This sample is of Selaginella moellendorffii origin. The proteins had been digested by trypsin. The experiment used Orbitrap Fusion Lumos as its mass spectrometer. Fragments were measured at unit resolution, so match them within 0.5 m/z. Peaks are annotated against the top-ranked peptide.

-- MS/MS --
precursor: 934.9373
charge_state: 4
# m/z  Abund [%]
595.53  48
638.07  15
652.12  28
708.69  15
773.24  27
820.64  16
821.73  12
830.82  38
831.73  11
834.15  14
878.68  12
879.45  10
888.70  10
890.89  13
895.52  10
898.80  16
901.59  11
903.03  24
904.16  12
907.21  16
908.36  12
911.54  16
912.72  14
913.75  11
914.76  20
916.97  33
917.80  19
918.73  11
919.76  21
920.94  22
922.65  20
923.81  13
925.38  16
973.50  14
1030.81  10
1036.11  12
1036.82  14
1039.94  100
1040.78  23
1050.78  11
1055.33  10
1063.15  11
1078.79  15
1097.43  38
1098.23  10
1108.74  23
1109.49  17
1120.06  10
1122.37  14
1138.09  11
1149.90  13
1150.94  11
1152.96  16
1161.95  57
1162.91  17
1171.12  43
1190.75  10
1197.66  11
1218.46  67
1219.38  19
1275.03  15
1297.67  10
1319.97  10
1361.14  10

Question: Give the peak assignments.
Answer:
* 1197.66 = y10
* 1039.94 = y18++
* 1097.43 = y19++
* 1161.95 = y20++
* 1218.46 = y21++
* 595.53 = b10++
* 830.82 = b14++
* 914.76 = b16++
* 1036.11 = b18++

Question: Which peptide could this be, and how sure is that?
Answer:
#1 NLWHISHEGDILEDPANEPKEDMFVMTTNPEK: 0.99